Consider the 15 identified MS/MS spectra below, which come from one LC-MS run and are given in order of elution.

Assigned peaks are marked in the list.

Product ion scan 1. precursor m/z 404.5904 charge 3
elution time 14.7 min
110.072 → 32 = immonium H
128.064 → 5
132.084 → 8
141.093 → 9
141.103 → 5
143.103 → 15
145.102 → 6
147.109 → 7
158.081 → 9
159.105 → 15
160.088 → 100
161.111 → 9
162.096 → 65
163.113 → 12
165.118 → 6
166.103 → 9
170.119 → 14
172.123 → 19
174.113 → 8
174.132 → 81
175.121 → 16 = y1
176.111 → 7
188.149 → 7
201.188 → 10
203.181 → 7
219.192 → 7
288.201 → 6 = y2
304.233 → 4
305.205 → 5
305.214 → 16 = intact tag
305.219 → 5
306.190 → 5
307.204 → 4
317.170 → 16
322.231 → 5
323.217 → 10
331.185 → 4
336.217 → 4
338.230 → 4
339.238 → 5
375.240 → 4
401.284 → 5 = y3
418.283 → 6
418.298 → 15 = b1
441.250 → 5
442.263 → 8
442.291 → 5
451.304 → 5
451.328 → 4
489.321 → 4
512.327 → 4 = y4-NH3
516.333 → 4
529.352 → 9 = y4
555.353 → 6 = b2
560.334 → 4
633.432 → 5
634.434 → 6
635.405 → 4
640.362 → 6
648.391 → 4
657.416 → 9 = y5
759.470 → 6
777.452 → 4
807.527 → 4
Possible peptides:
  (itraq8)-IHQQIIR: good

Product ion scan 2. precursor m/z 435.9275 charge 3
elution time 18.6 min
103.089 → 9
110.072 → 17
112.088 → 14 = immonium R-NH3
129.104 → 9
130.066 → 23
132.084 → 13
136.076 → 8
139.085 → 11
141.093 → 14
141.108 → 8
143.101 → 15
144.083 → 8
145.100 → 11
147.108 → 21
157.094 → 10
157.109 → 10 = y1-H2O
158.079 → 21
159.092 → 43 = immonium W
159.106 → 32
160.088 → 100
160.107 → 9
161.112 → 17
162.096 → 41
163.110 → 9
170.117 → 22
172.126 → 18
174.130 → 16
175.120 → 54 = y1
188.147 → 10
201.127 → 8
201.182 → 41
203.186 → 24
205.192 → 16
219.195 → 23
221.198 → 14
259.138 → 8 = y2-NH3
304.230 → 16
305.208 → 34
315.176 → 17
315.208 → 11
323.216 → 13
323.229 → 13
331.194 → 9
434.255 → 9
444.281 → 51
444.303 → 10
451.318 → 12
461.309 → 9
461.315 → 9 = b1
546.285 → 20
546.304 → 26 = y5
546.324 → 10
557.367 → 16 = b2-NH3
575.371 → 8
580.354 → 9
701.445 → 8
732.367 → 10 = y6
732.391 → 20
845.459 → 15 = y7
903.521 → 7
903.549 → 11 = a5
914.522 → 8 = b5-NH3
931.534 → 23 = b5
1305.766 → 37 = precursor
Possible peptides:
  (itraq8)-RIWGNVTR: firm

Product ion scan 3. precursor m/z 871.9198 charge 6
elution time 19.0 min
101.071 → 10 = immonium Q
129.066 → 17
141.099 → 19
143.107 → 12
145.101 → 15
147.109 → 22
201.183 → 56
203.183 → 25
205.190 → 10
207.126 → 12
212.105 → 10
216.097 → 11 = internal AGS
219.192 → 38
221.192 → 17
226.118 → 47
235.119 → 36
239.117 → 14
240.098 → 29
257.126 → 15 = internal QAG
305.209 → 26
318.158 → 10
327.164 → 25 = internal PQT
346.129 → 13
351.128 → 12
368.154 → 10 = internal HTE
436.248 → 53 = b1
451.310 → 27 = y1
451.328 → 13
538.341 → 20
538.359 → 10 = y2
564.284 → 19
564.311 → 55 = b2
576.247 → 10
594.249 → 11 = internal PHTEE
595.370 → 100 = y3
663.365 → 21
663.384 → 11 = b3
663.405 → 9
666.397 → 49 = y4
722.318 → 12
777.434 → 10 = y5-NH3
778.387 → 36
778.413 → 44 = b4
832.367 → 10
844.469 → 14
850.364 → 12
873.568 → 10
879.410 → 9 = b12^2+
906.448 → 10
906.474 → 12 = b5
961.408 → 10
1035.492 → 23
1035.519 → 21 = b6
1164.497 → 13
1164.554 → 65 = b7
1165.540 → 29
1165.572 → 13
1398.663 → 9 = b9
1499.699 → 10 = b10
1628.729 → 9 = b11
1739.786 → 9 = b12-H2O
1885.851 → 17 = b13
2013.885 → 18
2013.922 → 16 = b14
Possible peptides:
  (itraq8)-MQVDQEEPHTEEQQQQPQTPAENK(itraq8)AESEEMETSQAGSK(itraq8): good

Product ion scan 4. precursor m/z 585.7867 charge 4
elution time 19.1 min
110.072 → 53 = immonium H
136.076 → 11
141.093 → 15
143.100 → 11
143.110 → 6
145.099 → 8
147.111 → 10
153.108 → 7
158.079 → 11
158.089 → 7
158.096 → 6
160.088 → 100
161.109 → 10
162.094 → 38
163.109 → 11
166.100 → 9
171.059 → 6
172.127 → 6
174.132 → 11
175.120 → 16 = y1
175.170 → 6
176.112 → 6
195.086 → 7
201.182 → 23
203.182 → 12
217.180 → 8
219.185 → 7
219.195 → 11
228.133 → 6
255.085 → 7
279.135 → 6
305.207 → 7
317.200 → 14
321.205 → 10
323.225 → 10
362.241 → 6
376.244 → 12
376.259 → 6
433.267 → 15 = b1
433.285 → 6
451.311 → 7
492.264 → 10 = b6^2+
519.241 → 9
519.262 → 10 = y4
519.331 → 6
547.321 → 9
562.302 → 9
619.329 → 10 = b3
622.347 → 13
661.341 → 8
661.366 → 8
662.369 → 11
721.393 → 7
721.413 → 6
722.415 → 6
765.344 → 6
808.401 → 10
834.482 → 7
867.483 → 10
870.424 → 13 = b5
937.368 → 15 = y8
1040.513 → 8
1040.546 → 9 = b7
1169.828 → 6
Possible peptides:
  (itraq8)-QEGHNLGLLHGDMDQSER: good

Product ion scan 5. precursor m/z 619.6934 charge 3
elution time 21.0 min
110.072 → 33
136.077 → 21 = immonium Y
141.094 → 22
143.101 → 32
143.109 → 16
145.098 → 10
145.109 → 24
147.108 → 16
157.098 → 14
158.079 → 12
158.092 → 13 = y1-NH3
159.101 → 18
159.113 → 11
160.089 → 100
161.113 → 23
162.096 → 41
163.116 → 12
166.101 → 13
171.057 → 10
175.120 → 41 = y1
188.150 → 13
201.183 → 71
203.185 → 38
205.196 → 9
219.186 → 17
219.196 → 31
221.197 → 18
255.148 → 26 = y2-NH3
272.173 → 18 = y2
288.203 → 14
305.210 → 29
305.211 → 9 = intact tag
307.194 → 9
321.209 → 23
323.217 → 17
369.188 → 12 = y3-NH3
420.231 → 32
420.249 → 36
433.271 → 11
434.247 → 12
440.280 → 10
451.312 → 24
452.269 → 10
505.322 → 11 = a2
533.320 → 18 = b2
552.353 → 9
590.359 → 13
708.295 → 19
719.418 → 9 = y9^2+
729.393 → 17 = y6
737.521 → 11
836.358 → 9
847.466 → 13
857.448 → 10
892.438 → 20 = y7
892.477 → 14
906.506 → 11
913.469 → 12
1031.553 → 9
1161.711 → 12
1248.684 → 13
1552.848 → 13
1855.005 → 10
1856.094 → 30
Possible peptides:
  (itraq8)-DLK(itraq8)YTIENPR: firm

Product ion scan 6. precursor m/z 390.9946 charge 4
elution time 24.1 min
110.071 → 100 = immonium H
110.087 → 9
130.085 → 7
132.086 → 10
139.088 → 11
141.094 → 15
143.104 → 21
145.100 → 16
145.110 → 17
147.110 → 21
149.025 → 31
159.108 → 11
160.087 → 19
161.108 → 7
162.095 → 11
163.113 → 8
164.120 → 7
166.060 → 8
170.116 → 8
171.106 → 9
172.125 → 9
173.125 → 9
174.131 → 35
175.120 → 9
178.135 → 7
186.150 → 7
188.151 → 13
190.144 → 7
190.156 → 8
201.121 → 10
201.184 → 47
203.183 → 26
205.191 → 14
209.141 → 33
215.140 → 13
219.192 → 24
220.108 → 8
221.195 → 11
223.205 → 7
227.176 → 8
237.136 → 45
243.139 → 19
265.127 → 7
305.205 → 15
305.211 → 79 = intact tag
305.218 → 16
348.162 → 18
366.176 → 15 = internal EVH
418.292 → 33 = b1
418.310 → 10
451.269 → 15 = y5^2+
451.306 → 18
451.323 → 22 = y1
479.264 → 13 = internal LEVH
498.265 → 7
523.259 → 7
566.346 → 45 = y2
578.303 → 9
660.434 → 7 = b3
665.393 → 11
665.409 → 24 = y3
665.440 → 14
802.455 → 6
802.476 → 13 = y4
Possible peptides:
  (itraq8)-ILEVHVDK(itraq8): firm

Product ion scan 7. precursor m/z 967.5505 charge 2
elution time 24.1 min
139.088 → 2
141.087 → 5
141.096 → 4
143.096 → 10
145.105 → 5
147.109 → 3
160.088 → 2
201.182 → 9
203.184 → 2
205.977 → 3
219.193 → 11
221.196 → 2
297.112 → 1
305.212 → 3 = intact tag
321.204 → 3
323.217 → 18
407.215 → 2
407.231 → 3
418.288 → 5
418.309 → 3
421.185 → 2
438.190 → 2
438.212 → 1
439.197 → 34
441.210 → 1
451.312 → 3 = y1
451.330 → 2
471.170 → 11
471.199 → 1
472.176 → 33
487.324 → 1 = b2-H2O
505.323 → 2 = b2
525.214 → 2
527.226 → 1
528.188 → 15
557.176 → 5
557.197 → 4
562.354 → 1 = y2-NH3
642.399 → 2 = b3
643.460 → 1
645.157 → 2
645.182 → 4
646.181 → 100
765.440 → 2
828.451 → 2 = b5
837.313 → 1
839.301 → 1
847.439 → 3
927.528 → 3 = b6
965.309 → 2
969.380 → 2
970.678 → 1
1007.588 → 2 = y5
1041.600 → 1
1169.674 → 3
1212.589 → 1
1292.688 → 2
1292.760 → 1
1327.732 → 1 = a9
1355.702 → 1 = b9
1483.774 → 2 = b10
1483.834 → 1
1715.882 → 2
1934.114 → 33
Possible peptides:
  (itraq8)-ISHGEVLEWQK(itraq8): good

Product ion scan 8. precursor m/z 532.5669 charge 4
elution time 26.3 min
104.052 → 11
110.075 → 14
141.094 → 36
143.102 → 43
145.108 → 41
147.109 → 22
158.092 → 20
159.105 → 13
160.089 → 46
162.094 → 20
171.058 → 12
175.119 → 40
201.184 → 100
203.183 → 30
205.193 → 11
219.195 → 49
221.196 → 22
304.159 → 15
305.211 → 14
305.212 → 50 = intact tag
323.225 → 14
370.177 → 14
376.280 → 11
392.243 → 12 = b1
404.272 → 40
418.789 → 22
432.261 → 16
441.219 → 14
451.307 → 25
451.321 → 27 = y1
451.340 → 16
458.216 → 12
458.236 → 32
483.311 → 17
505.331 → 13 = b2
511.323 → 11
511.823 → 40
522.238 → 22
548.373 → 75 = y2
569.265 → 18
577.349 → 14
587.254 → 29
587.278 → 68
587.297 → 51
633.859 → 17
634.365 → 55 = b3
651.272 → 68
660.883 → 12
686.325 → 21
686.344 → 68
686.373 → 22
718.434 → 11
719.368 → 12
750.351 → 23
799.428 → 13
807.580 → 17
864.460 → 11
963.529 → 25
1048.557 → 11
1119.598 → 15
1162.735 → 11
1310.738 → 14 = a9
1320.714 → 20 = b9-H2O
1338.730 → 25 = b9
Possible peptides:
  (itraq8)-SLENRVTFSLQPK(itraq8): good

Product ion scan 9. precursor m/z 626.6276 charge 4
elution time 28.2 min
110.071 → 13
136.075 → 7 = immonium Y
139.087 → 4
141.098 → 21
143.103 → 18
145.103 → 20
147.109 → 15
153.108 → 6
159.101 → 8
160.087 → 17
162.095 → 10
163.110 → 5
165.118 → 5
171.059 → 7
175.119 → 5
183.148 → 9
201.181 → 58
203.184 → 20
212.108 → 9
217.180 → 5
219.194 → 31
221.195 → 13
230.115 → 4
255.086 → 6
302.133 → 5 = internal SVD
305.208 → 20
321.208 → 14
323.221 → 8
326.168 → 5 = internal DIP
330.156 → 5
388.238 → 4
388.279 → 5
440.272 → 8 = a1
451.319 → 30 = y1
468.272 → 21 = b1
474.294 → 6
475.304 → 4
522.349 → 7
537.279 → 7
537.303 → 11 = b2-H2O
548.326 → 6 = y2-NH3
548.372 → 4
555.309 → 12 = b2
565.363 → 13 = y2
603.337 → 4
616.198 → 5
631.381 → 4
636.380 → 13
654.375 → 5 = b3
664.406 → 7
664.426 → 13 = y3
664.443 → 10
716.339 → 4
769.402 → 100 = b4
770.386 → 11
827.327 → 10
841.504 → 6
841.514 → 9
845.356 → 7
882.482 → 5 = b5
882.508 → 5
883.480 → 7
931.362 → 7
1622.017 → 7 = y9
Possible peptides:
  (itraq8)-YSVDIPLDK(itraq8)TVVNK(itraq8): firm

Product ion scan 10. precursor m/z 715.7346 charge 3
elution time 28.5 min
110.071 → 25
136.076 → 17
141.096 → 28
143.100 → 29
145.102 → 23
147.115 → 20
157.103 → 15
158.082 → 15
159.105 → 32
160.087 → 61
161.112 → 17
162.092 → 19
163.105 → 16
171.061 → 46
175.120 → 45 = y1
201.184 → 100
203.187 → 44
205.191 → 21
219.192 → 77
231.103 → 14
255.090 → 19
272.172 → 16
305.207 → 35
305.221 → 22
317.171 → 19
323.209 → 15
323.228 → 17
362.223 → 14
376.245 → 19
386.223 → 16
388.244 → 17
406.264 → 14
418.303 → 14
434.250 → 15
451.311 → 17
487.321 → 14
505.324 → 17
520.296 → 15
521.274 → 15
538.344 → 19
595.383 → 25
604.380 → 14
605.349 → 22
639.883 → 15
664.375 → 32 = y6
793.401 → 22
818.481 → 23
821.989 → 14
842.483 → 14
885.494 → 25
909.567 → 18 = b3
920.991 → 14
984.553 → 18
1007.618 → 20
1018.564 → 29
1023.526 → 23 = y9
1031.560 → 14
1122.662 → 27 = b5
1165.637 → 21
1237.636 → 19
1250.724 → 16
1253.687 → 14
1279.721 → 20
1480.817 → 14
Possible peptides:
  (itraq8)-GK(itraq8)DVNMVEFAVATR: good

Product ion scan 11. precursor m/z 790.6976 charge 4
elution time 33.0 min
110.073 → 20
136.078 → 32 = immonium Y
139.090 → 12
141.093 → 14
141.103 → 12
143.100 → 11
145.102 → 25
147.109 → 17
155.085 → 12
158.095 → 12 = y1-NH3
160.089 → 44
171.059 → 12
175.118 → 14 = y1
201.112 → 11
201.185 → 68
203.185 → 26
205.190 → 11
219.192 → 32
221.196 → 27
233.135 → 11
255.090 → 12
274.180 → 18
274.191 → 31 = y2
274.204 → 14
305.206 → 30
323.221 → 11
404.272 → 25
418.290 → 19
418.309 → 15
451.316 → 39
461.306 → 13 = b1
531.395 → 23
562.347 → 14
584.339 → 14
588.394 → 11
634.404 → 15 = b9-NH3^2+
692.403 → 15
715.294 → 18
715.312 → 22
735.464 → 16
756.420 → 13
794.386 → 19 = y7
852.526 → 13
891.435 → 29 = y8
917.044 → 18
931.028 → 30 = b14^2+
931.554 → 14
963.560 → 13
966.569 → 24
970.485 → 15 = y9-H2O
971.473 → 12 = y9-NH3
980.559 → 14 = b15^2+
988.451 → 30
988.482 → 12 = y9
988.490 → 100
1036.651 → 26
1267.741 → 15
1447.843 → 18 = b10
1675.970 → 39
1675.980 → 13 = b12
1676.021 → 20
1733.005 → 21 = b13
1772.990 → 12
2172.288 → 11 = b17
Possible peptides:
  (itraq8)-RVVLRGEVAYIDGQVLVPPGYGQDVR: good

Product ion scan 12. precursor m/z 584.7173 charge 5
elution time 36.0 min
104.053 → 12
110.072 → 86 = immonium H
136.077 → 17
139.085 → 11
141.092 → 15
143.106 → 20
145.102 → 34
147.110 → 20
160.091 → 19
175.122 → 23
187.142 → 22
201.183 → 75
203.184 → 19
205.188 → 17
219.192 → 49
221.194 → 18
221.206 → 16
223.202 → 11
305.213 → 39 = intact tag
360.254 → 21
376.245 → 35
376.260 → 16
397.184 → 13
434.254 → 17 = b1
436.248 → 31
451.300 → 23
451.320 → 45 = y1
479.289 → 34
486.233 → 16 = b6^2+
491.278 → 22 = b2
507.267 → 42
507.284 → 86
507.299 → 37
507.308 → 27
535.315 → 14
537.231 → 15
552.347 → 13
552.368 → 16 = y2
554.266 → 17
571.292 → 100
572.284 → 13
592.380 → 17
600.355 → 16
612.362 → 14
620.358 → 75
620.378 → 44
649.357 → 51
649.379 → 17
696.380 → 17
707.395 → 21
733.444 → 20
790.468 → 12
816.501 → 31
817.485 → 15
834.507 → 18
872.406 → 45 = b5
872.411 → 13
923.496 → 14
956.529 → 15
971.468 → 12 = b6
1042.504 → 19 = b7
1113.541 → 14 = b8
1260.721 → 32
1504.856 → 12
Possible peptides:
  (itraq8)-EGHEDVAAFLLDHGASLSITTK(itraq8): good

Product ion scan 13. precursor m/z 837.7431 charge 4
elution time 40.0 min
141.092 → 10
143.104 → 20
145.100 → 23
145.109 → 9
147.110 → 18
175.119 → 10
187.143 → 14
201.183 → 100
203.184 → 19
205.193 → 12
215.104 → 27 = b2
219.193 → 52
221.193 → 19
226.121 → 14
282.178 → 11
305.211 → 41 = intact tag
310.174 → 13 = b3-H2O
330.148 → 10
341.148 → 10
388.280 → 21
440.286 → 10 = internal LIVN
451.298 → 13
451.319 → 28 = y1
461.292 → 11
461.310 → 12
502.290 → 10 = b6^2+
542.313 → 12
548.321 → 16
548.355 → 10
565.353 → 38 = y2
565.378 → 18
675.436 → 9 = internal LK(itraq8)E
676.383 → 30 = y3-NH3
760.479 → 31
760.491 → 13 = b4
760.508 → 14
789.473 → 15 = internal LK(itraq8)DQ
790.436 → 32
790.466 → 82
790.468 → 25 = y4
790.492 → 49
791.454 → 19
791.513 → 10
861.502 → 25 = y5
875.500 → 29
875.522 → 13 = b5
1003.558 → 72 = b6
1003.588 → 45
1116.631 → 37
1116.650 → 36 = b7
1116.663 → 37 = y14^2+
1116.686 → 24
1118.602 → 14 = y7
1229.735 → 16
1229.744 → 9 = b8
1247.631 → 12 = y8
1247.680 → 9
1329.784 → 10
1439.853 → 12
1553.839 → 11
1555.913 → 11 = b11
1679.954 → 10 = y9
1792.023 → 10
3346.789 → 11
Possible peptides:
  (ac)-ATLK(itraq8)DQLIVNLLK(itraq8)EEQAPQNK(itraq8): firm

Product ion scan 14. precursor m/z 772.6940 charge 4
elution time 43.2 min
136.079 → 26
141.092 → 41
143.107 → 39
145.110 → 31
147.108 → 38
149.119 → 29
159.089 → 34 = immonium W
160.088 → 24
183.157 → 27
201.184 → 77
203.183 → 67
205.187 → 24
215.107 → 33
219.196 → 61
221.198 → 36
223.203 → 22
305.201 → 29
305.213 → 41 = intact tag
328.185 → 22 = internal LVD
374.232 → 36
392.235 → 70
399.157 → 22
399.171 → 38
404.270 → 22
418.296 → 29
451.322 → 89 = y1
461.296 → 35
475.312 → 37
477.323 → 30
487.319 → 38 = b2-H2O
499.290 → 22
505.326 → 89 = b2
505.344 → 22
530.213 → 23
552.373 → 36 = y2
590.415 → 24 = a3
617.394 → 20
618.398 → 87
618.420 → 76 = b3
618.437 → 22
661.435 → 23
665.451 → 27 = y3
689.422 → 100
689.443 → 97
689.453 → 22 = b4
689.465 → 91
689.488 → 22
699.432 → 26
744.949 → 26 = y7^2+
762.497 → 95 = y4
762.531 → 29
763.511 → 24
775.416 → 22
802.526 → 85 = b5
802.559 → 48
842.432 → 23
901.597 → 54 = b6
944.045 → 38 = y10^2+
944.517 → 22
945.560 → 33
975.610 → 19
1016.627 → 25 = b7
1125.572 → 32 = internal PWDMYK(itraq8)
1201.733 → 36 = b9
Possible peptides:
  (itraq8)-SILALVDGQPWDMYK(itraq8)PLTK(itraq8): firm

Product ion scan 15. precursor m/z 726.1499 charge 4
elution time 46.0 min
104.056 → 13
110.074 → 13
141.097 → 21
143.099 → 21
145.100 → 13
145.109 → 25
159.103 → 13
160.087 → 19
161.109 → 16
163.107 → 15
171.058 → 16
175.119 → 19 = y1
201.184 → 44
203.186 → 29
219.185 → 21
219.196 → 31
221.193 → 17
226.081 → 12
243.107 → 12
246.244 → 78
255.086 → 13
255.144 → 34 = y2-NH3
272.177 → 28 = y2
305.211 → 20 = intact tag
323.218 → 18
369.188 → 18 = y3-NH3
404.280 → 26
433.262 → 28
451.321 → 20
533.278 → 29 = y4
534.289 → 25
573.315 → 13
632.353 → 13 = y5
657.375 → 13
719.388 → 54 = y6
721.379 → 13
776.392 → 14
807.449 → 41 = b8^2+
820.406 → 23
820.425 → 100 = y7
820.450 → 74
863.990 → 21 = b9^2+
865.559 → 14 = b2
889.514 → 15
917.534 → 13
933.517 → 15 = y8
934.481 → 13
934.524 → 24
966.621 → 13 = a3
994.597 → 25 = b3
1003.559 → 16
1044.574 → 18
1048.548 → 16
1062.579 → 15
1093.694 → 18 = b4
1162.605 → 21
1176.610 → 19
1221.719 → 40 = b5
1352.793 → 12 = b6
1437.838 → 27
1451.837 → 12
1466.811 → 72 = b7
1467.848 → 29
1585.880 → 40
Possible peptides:
  (itraq8)-QK(itraq8)EVQMNFLNQLTSVFNPR: firm

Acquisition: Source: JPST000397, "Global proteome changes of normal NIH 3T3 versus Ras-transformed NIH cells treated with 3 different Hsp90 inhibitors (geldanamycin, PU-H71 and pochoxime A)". Sampled organism(s): Mus musculus. Proteins were proteolysed with trypsin. The mass spectrometer was TripleTOF 5600.